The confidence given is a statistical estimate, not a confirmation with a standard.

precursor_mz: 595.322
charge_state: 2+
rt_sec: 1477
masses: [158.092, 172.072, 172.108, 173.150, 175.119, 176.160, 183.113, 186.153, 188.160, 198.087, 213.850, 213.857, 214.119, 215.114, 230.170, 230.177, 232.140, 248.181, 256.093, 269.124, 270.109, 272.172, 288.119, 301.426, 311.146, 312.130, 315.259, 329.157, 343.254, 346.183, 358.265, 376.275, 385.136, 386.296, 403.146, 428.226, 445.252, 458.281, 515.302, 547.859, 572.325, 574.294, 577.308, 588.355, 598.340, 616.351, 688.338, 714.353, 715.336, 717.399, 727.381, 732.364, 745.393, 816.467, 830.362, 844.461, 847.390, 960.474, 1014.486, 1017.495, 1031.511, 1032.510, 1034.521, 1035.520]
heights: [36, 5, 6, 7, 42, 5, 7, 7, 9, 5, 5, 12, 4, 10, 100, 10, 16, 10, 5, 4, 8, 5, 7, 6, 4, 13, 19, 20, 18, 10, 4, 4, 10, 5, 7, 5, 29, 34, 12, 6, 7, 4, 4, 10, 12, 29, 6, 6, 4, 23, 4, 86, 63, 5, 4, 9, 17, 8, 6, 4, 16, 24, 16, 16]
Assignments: y1-NH3 at 158.092 | internal-NG at 172.072 | y1 at 175.119 | internal-VN at 214.119 | y2-NH3 at 215.114 | cleaved tag at 230.170 | y2 at 232.140 | internal-GTE-H2O at 270.109 | internal-GTE at 288.119 | a1 at 315.259 | y3-NH3 at 329.157 | b1 at 343.254 | y3 at 346.183 | internal-DGTE at 403.146 | y4-NH3 at 428.226 | y4 at 445.252 | b2 at 458.281 | b3 at 515.302 | y5 at 574.294 | a4 at 588.355 | b4-H2O at 598.340 | b4 at 616.351 | y7-H2O at 714.353 | y7-NH3 at 715.336 | a5 at 717.399 | b5-H2O at 727.381 | y7 at 732.364 | b5 at 745.393 | a6 at 816.467 | y8-NH3 at 830.362 | b6 at 844.461 | y8 at 847.390
ID: (tmt)-LDGTEVNGR
Confidence: 99%
PTMs: a TMT 6/10/11-plex tag on the N-terminus
Protein: Serine/arginine-rich splicing factor 4 (Srsf4, Q8VE97)
Location: 160-168
Protein's organism: Mus musculus
Observed mass: 1188.629 Da

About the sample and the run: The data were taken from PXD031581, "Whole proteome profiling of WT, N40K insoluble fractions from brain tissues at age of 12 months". Sample from Mus musculus. Experimental condition: run type: fraction series; material: hippocampus; time: 12 months of age; extract: RIPA-insoluble fraction (8 M urea, 2% SDS); tmt mix: wild type and N40K transgenic; fraction: 28. Proteins were digested with trypsin. Instrument: Q Exactive HF, HCD.